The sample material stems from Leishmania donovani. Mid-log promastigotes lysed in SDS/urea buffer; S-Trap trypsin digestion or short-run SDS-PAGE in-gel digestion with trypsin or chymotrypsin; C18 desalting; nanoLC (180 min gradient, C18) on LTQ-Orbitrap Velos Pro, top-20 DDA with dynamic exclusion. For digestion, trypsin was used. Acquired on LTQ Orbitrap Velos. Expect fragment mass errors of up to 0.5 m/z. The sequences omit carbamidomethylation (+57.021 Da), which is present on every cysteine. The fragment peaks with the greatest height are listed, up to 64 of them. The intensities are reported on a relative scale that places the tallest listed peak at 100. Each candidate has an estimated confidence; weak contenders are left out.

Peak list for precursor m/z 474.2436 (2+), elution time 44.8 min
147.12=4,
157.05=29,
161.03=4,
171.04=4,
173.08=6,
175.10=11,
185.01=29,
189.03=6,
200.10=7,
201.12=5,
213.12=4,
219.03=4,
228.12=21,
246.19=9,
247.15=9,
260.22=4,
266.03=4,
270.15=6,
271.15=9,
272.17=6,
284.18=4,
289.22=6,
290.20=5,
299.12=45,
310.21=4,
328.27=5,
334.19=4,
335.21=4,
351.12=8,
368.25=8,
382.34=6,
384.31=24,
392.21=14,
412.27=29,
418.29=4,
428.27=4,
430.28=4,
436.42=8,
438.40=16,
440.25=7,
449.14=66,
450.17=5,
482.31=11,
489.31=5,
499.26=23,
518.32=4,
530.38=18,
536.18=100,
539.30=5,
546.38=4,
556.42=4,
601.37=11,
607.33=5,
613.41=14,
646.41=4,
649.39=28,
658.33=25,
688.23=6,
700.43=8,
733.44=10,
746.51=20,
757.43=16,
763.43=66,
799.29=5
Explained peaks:
y5: 536.18
y4: 449.14
y7: 763.43
b3: 299.12
y1-H2O or a2: 157.05
b4: 412.27
b2: 185.01
y6: 649.39
b5: 499.26
b7: 613.41
y3: 392.21
y1: 175.10
b5-NH3: 482.31
a3: 271.15
b6-NH3: 539.30
y4 13C: 450.17
y2: 335.21
b6: 556.42
Match: AINLSGGCR - 99%
Calculated mass: 946.4654 Da
Error: +7.6 ppm
Intensity explained: 57%
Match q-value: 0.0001
Neutral mass: 946.473 Da
Residues the ladder does not order: A1-I2